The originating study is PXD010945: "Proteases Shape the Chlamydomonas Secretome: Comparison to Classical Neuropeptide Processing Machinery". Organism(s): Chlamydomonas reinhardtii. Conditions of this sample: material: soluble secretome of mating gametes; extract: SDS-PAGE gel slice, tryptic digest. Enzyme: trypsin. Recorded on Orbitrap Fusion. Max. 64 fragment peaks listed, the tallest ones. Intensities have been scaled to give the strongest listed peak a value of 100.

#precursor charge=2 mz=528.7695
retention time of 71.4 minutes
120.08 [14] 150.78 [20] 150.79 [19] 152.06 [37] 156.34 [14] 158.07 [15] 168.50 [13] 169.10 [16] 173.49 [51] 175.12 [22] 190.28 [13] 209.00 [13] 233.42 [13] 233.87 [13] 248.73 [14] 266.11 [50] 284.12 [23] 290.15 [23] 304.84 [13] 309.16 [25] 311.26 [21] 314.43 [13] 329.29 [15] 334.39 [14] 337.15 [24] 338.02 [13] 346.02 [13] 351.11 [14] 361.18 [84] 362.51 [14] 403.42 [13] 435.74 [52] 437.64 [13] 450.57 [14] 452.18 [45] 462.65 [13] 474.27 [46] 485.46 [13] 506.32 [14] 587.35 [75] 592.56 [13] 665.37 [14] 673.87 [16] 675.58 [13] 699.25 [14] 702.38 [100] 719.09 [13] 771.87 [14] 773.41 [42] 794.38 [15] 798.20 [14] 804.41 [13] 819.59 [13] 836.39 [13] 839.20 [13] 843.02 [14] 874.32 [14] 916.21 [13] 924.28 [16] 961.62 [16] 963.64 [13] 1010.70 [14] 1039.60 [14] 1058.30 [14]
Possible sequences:
- EGPADLLADR, 99%
Chemical formula: C44H73N13O17 | Explained intensity: 43% | Bond coverage: 8 of 9 | Protein: Leucine--tRNA ligase (CHLRE_06g293582v5, A0A2K3DQF5) | Protein positions: 176-185 | Measured neutral mass: 1055.524 Da
Fragment annotation: 169.10 (int. PA) | 175.12 (y(1)) | 266.11 (b(3)-18) | 284.12 (b(3)) | 290.15 (y(2)) | 337.15 (b(4)-18) | 361.18 (y(3)) | 435.74 (y(8)(2+)) | 452.18 (b(5)-18) | 474.27 (y(4)) | 587.35 (y(5)) | 702.38 (y(6)) | 773.41 (y(7))